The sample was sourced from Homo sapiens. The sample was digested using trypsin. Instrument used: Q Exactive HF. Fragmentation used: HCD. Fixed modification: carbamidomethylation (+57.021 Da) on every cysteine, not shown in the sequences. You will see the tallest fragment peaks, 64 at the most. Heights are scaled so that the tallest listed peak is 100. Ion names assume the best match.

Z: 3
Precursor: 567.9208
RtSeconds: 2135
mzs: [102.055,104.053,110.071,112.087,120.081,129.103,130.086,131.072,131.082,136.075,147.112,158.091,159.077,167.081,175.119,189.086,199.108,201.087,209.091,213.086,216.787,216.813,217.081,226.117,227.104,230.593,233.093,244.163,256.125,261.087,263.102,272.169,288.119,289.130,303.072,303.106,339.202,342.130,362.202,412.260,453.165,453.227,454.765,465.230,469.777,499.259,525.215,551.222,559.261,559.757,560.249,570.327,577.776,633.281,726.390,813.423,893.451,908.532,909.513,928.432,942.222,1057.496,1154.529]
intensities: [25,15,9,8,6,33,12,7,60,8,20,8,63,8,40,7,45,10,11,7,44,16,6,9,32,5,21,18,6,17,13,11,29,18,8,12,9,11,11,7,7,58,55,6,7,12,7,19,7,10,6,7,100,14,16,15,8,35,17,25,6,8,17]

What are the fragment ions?
y1 = 147.112; y3 = 362.202; y4 = 499.259; y7 = 726.390; y8 = 813.423; y9 = 928.432; y10 = 1057.496; y11 = 1154.529; y11 2+ = 577.776; b2 = 159.077; b3 = 288.119; y1-H2O = 129.103; y1-NH3 = 130.086; y12-H2O 2+ = 633.281; a2 = 131.082; int(PED) = 342.130; immonium E = 102.055; immonium M = 104.053; immonium H = 110.071

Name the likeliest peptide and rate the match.
1) SAEMEPEDSGGIHSQK (0.99)

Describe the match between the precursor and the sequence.
Taking 567.9177 as the calculated m/z, the error equals +5.5 ppm.

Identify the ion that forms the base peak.
Ion: y11 2+. m/z: 577.776. Corresponds to the last 11 residues (PEDSGGIHSQK), charge 2+.

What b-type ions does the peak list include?
b2 and b3.